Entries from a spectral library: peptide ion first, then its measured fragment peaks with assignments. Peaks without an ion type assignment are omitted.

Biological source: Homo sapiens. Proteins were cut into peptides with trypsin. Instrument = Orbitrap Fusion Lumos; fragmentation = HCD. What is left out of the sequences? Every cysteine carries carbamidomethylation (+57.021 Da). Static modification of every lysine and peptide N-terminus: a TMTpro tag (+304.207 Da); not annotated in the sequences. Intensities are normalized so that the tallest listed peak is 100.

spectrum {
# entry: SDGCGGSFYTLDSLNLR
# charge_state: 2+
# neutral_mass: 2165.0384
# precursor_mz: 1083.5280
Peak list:
m/z:136.076 | h:5 | annotation:Imm-Y;
m/z:175.119 | h:19 | annotation:y1+;
m/z:271.176 | h:5 | annotation:y2-NH3+;
m/z:305.214 | h:6 | annotation:intact tag;
m/z:385.219 | h:6 | annotation:y3-NH3+;
m/z:392.246 | h:10 | annotation:b1+;
m/z:507.273 | h:28 | annotation:b2+;
m/z:564.294 | h:5 | annotation:b3+;
m/z:602.361 | h:100 | annotation:y5+;
m/z:696.330 | h:9 | annotation:a4+;
m/z:717.388 | h:6 | annotation:y6+;
m/z:724.325 | h:6 | annotation:b4+;
m/z:781.344 | h:4 | annotation:b5+;
m/z:838.368 | h:6 | annotation:b6+;
m/z:925.395 | h:7 | annotation:b7+;
m/z:931.519 | h:7 | annotation:y8+;
m/z:1044.473 | h:6 | annotation:a8+;
m/z:1072.466 | h:7 | annotation:b8+;
m/z:1074.519 | h:11 | annotation:precursor-H2O++;
m/z:1094.579 | h:7 | annotation:y9+;
m/z:1207.537 | h:4 | annotation:a9+;
m/z:1235.529 | h:12 | annotation:b9+;
m/z:1311.650 | h:4 | annotation:y11-NH3+;
m/z:1336.582 | h:6 | annotation:b10+;
m/z:1385.715 | h:5 | annotation:y12+;
m/z:1442.729 | h:11 | annotation:y13+;
m/z:1564.683 | h:11 | annotation:b12+;
m/z:1659.774 | h:36 | annotation:y15+
}
How sure: almost certain

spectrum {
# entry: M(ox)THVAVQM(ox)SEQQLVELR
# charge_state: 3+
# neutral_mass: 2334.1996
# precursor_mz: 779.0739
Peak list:
m/z:110.071 | h:14 | annotation:Imm-H;
m/z:175.118 | h:17 | annotation:y1+;
m/z:288.202 | h:38 | annotation:y2+;
m/z:345.681 | h:98 | annotation:b3++;
m/z:395.215 | h:72 | annotation:b4++;
m/z:417.245 | h:23 | annotation:y3+;
m/z:430.734 | h:100 | annotation:b5++;
m/z:480.268 | h:32 | annotation:b6++;
m/z:516.313 | h:20 | annotation:y4+;
m/z:544.297 | h:21 | annotation:b7++;
m/z:553.297 | h:18 | annotation:b2+;
m/z:626.358 | h:22 | annotation:b3-CH4SO+;
m/z:629.397 | h:16 | annotation:y5+;
m/z:690.356 | h:27 | annotation:b3+;
m/z:757.455 | h:21 | annotation:y6+;
m/z:796.463 | h:12 | annotation:b5-CH4SO+;
m/z:860.462 | h:14 | annotation:b5+;
m/z:885.513 | h:27 | annotation:y7+;
m/z:959.529 | h:12 | annotation:b6+;
m/z:1014.556 | h:26 | annotation:y8+;
m/z:1101.588 | h:68 | annotation:y9+;
m/z:1184.625 | h:43 | annotation:y10-CH4SO+;
m/z:1248.623 | h:25 | annotation:y10+;
m/z:1312.684 | h:46 | annotation:y11-CH4SO+;
m/z:1376.686 | h:15 | annotation:y11+;
m/z:1411.751 | h:27 | annotation:y12-CH4SO+;
m/z:1475.748 | h:11 | annotation:y12+;
m/z:1482.789 | h:35 | annotation:y13-CH4SO+
}
How sure: almost certain

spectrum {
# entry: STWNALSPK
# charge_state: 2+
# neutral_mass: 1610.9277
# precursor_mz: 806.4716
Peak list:
m/z:305.214 | h:12 | annotation:intact tag;
m/z:392.246 | h:19 | annotation:b1+;
m/z:451.320 | h:20 | annotation:y1+;
m/z:475.283 | h:3 | annotation:b2-H2O+;
m/z:493.294 | h:15 | annotation:b2+;
m/z:548.373 | h:100 | annotation:y2+;
m/z:617.395 | h:3 | annotation:y3-H2O+;
m/z:635.405 | h:48 | annotation:y3+;
m/z:651.378 | h:8 | annotation:a3+;
m/z:661.362 | h:3 | annotation:b3-H2O+;
m/z:679.373 | h:13 | annotation:b3+;
m/z:748.488 | h:14 | annotation:y4+;
m/z:765.421 | h:4 | annotation:a4+;
m/z:793.417 | h:28 | annotation:b4+;
m/z:797.467 | h:5 | annotation:precursor-H2O++;
m/z:797.960 | h:10 | annotation:precursor-NH3++;
m/z:819.525 | h:11 | annotation:y5+;
m/z:836.458 | h:6 | annotation:a5+;
m/z:864.453 | h:45 | annotation:b5+;
m/z:933.570 | h:11 | annotation:y6+;
m/z:949.542 | h:7 | annotation:a6+;
m/z:977.537 | h:43 | annotation:b6+;
m/z:1036.574 | h:8 | annotation:a7+;
m/z:1046.560 | h:11 | annotation:b7-H2O+;
m/z:1047.547 | h:3 | annotation:b7-NH3+;
m/z:1064.570 | h:44 | annotation:b7+;
m/z:1119.648 | h:6 | annotation:y7+;
m/z:1220.697 | h:5 | annotation:y8+
}
How sure: almost certain